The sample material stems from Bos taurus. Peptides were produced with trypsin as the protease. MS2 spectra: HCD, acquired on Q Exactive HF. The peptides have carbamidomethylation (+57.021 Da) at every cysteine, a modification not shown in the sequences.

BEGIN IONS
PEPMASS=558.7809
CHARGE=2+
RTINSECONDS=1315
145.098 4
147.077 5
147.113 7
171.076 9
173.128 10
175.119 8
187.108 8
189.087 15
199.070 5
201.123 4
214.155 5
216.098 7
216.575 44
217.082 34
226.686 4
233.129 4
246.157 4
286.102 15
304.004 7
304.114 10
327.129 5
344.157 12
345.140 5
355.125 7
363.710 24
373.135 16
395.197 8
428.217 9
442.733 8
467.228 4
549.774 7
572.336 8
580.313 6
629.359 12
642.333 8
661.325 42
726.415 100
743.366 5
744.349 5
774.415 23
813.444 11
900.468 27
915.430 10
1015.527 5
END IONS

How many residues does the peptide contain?
It contains 11 residues.

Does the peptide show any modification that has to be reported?
No reportable modification.

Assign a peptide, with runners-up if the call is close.
* TDSSPGPSQIK	0.99

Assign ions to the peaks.
mz,ion
147.113,y1
572.336,y5
629.359,y6
726.415,y7
363.710,y7^2
813.444,y8
900.468,y9
217.082,b2
304.114,b3
199.070,b2-18
286.102,b3-18
373.135,b4-18
189.087,a2
549.774,precursor-18^2
216.098,internal SQ
467.228,internal PGPSQ

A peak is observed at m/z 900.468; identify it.
At m/z 900.468: y9, corresponding to the last 9 residues (SSPGPSQIK), charge 1+.

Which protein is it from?
Reversion-inducing cysteine-rich protein with Kazal motifs (RECK, E1BCI6), residues 171 to 181.

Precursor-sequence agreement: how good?
Error in ppm: +1.2 (calculated m/z 558.7802).